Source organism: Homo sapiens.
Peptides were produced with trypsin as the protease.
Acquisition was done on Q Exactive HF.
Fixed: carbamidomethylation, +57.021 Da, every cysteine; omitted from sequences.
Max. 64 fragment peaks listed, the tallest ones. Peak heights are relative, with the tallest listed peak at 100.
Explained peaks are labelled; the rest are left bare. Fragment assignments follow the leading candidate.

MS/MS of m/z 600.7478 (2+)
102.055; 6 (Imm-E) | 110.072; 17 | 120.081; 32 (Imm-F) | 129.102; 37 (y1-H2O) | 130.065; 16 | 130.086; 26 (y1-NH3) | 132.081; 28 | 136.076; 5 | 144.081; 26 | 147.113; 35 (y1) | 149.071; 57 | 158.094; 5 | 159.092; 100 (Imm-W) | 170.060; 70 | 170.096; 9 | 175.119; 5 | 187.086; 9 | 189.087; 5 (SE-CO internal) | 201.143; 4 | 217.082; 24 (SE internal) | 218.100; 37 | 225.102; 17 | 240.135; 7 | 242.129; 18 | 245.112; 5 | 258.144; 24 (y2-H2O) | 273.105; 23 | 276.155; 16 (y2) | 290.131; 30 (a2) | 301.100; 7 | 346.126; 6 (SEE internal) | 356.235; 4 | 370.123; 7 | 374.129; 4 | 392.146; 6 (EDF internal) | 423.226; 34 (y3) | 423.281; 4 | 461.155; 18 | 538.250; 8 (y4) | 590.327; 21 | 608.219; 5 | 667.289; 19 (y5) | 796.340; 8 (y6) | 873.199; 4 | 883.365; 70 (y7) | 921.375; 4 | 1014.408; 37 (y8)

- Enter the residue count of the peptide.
  It contains 9 residues.

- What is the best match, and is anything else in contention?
  WMSEEDFEK
Posterior probability: 99%
Next best: none

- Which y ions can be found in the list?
  y1, y2, y3, y4, y5, y6, y7 and y8.

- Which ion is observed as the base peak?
  m/z 159.092 corresponds to Imm-W, i.e. the immonium ion of tryptophan.

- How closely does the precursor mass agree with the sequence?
  Compared with the calculated m/z (600.7475), the error amounts to +0.5 ppm.

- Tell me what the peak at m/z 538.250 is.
  The peak at m/z 538.250 comes from y4, that is, the last 4 residues (DFEK), charge 1+.